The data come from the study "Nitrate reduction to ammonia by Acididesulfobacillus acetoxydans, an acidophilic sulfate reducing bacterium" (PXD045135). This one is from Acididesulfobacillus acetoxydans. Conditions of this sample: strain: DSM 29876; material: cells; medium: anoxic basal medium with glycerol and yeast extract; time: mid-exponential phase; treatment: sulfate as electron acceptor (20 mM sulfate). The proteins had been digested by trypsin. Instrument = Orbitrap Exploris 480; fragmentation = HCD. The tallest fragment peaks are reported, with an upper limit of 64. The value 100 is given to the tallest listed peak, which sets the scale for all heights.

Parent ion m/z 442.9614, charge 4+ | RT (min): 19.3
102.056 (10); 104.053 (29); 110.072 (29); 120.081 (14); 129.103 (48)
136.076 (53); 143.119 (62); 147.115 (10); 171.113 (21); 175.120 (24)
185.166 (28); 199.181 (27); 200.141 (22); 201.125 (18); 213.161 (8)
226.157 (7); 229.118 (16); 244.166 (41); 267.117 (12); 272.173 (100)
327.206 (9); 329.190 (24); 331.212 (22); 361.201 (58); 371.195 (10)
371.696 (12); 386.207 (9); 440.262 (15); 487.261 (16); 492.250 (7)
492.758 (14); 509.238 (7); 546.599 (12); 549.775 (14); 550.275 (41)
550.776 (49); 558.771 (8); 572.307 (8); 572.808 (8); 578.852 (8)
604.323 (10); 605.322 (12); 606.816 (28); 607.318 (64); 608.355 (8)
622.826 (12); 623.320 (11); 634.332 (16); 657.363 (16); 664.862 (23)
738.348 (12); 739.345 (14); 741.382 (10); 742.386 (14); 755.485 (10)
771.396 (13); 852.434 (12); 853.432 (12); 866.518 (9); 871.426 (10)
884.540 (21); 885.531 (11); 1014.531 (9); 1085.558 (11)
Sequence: MYTEKVMDHFTNPR
Confidence in the match: 99%
Mods: none | Calculated mass: 1767.8073 Da | Error: +5.2 ppm | Matched intensity: 30% | Backbone bonds with an ion: 11 of 13 | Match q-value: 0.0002 | Source protein: NIF system FeS cluster assembly, NifU-like (DEACI_1487, A0A8S0Y335) | Location: 1-14 | Order not fixed by the main ion series: T3-E4, M7-D8
What each peak is: imm E at 102.056, imm M at 104.053, imm H at 110.072, imm F at 120.081, imm Y at 136.076, y1 at 175.120, a2 at 267.117, y2 at 272.173, y3 at 386.207, y4 at 487.261, y12+++ at 492.250, y8++ at 509.238, y13+++ at 546.599, y9-H2O++ at 549.775, y9++ at 558.771, y10++ at 622.826, y5 at 634.332, y6 at 771.396